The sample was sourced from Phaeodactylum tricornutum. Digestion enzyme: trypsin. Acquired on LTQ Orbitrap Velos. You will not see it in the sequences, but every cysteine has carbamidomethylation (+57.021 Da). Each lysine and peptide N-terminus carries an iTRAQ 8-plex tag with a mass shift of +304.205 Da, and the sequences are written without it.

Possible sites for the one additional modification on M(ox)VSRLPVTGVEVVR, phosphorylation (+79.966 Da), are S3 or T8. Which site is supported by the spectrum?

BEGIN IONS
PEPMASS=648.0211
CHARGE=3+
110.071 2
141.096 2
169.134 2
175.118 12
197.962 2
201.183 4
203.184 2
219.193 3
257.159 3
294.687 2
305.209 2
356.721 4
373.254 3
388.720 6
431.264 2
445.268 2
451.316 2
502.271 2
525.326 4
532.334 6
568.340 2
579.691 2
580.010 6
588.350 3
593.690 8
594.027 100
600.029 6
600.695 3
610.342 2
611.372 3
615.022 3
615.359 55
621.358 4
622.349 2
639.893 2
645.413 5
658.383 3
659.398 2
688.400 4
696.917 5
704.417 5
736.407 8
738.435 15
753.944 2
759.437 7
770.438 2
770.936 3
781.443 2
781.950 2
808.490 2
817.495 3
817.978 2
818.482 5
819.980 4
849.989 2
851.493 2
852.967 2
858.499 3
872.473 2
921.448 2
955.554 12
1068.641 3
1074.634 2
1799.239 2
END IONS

The modification is placed on S3, which gives M(ox)VS(ph)RLPVTGVEVVR. Agreement with y7 at 759.437, y8 at 858.499 and y9 at 955.554 is found for S3 but not for T8.

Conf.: high
Matched peaks:
* 175.12 = y1
* 257.16 = y2-17
* 305.21 = cleaved tag
* 373.25 = y3
* 388.72 = b4-98(2+)
* 445.27 = b5-98(2+)
* 615.36 = precursor-98(3+)
* 658.38 = y6
* 696.92 = y13-98(2+)
* 736.41 = b11-98(2+)
* 759.44 = y7
* 858.50 = y8
* 955.55 = y9
* 1068.64 = y10